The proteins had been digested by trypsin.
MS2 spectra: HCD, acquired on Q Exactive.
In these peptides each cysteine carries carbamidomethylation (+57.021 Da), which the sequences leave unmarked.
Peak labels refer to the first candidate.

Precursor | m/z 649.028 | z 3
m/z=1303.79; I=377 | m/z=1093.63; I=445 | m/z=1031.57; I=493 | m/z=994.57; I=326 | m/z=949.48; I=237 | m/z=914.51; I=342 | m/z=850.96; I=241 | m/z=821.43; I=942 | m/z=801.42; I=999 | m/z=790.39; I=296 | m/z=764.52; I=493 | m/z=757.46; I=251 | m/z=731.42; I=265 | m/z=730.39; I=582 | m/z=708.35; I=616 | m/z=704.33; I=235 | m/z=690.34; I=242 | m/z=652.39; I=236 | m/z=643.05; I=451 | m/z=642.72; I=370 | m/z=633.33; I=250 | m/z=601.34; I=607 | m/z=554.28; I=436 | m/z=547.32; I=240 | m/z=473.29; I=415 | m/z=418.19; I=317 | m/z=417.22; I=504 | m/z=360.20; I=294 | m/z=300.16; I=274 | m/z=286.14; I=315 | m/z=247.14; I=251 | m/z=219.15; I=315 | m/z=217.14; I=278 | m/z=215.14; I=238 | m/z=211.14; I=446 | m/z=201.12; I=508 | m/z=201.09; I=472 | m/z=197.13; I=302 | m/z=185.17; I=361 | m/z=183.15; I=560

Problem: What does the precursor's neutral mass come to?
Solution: In daltons, 1944.062, from (m/z − 1.00728) × 3.

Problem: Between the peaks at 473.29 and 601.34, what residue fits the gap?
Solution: Observed 128.05, residue mass 128.06, matched to glutamine (Q).

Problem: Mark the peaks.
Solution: 360.20 (y3 +QGR), 473.29 (y4 +L), 601.34 (y5 +Q), 730.39 (y6 +E), 801.42 (y7 +A), 914.51 (y8 +I), 708.35 (b6), 821.43 (b7 +L), 1031.57 (b9 +PL), 690.34 (b6-H2O)

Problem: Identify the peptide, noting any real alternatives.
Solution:
1. AWLEHALPLIAEQLQGR, probability 0.99

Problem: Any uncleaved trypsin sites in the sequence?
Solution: No site was missed.

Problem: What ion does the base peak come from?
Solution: m/z 801.42 is labelled y7, which refers to the last 7 residues (AEQLQGR), charge 1+.